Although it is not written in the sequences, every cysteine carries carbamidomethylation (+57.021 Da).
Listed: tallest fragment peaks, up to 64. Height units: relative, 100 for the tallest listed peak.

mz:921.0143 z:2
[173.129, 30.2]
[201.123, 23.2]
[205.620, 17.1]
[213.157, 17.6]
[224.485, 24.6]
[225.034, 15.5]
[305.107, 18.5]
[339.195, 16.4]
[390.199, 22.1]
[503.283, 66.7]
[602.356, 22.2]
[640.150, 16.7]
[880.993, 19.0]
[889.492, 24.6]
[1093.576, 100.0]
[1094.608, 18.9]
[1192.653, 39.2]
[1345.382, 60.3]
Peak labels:
173.129 a2
201.123 b2
213.157 int LV
390.199 y3
503.283 y4
602.356 y5
889.492 y8
1093.576 y10
1192.653 y11
Proposed peptide: TVFSTLVGFSISVIQDK (90%)
Modified residues: none; Calculated monoisotopic mass: 1839.9982 Da; Error: +8.6 ppm; Bond coverage: 7 of 16; Taxon: Sordaria macrospora; Stretches of unproven order: T1-V2, F3-L6, G8-F9, S10-S12, Q15-K17

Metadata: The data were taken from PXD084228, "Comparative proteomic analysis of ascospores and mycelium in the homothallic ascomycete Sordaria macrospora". The sample is from Sordaria macrospora. Conditions of this sample: genotype: wild type; medium: SWG medium. Digested with trypsin. Instrument: Q Exactive HF (fragmentation by HCD).